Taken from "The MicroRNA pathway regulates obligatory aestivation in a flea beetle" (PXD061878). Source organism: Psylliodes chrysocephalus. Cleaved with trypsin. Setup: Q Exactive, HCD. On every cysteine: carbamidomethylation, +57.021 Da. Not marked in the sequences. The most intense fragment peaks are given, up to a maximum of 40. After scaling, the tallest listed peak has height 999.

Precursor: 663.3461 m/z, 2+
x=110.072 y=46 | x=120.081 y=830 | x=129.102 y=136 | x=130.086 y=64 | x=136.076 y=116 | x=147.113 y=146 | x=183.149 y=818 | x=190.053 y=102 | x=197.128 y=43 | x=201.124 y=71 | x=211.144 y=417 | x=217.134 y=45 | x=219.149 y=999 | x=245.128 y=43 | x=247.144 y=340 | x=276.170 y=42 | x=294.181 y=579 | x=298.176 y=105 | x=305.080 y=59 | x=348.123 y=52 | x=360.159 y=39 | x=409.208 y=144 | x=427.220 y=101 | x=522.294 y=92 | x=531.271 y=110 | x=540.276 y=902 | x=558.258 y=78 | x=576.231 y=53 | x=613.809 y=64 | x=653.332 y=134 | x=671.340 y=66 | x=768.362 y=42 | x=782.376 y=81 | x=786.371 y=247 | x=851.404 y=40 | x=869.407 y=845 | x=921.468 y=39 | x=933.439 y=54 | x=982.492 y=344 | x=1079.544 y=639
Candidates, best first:
1. VFPLSEMLDFK (near certain)
Formula: C63H96N12O17S
Calculated mass: 1324.6737 Da
Explained intensity: 91%
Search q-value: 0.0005
Organism: Psylliodes chrysocephalus
Residues whose order the peaks leave open: none
Peak annotations:
120.081  imm. F
129.102  y1-H2O
130.086  y1-NH3
147.113  y1
183.149  internal PL-CO
201.124  internal LS
211.144  internal PL
217.134  internal FP-CO
219.149  a2
245.128  internal FP
247.144  b2
276.170  y2-H2O
294.181  y2
298.176  internal PLS
348.123  internal SEM
360.159  internal MLD
409.208  y3
427.220  internal PLSE
522.294  y4
531.271  y9-H2O++
540.276  y9++
558.258  internal PLSEM
613.809  y10++
653.332  y5
671.340  internal PLSEML
782.376  y6
851.404  y7-H2O
869.407  y7
982.492  y8
1079.544  y9